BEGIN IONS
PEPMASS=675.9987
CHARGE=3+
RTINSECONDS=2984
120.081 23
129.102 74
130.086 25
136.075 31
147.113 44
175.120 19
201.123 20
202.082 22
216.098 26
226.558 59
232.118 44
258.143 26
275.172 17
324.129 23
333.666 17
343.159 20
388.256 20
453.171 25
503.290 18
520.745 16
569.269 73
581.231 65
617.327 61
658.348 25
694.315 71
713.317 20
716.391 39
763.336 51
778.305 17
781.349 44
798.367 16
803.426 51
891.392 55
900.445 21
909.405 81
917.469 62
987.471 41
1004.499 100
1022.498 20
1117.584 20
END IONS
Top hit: ADHEQLSQISNSVNDLQK (99%)
Mods: none
Molecular formula: C83H136N26O33
Mass error: -1.0 ppm
Share of listed intensity explained: 75%
Bond coverage: 14 of 17
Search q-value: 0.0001
Precursor neutral mass: 2024.974 Da
Peak labels:
mz,ion
147.11,y1
275.17,y2
388.26,y3
617.33,y5
716.39,y6
803.43,y7
917.47,y8
1004.50,y9
1117.58,y10
324.13,b3
453.17,b4
581.23,b5
694.32,b6
781.35,b7
909.41,b8
1022.50,b9
129.10,y1-18
130.09,y1-17
258.14,y2-17
900.45,y8-17
987.47,y9-17
763.34,b7-18
891.39,b8-18
201.12,internal LS
202.08,internal SN
216.10,internal SQ
343.16,internal NDL

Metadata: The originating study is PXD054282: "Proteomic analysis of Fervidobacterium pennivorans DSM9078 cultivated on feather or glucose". Sample species: Fervidobacterium pennivorans DSM 9078. Experimental condition: strain: DSM 9078; genome: CP003260. Cleaved with trypsin. For these measurements the instrument was Orbitrap Exploris 480.